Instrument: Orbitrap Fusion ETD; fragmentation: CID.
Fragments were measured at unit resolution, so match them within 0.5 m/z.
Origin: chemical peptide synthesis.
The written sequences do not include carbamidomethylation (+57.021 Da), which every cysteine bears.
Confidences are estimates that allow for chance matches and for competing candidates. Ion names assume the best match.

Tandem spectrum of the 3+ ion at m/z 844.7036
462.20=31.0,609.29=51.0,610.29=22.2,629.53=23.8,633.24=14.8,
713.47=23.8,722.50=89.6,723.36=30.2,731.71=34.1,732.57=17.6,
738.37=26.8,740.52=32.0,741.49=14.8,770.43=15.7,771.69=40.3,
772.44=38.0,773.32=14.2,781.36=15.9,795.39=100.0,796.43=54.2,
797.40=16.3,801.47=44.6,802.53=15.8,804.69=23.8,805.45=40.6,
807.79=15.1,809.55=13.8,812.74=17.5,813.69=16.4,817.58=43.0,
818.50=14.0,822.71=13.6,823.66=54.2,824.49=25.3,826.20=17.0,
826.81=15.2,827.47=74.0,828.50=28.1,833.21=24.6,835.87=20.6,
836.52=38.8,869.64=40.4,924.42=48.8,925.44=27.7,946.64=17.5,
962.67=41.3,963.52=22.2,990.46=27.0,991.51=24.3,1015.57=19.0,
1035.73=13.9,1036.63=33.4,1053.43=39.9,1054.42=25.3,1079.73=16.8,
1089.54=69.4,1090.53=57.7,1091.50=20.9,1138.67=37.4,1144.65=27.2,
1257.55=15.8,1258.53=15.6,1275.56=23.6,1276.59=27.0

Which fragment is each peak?
795.39 is y7, 722.50 is y13²⁺, 827.47 is b6, 1089.54 is b8, 1090.53 is b8+i, 796.43 is y7+i, 609.29 is y5, 924.42 is y8, 962.67 is b16²⁺, 869.64 is b14²⁺, 771.69 is y14²⁺, 1053.43 is y9, 740.52 is b12²⁺, 462.20 is y4, 828.50 is b6+i, 925.44 is y8+i, 990.46 is b7, 738.37 is y6, 1054.42 is y9+i, 713.47 is y13-H2O²⁺, 629.53 is y11²⁺ or b10-H2O²⁺, 1275.56 is b10, 610.29 is y5+i, 946.64 is y16²⁺, 1079.73 is b18²⁺, 1257.55 is y11, 1258.53 is y11+i

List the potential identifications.
WAFVHWYVGEGM[Oxidation]EEGEFSEAR, probability 99%

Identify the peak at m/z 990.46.
The annotation at m/z 990.46 is b7, which stands for the first 7 residues (WAFVHWY), charge 1+.

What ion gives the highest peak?
m/z 795.39 is y7: the last 7 residues (GEFSEAR), charge 1+.

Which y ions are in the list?
y4, y5, y6, y7, y8, y9, y11, y13, y14 and y16.